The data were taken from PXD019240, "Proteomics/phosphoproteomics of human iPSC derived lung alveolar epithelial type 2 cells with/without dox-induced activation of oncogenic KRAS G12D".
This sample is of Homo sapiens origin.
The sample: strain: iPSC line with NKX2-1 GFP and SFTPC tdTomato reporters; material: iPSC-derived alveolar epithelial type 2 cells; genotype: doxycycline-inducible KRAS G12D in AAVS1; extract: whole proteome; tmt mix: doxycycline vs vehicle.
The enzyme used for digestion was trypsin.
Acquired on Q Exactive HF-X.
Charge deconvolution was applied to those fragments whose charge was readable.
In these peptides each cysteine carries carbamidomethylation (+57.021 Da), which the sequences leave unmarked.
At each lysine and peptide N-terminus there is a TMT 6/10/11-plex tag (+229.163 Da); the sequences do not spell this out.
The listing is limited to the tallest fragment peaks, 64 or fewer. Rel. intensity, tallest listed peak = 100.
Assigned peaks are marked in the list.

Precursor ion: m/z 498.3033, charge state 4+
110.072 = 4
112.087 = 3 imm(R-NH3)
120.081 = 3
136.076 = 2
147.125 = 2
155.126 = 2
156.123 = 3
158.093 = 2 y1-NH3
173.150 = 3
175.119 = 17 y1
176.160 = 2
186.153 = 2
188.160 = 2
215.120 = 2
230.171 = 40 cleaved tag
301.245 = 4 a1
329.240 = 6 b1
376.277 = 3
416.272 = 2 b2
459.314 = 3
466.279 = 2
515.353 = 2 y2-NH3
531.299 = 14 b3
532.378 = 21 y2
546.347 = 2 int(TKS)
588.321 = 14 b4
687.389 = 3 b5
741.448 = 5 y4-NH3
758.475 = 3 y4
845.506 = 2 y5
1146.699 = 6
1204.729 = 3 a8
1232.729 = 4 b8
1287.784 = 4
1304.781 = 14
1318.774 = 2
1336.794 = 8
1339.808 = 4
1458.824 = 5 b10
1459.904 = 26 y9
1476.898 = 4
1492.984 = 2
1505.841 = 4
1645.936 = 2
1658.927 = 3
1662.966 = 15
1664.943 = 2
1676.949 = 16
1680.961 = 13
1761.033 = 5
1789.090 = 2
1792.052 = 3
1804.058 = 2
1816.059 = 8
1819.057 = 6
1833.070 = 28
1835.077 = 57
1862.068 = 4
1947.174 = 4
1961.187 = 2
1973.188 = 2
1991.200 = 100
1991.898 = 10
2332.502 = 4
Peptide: VSDGVTKSPEKR (prob. 0.99)
Modifications: only the fixed ones; Molecular formula: C78[13C]12H155N20[15N]3O26; Theoretical neutral mass: 1989.1827 Da; Intensity explained: 32%; Backbone bonds with an ion: 9 of 11; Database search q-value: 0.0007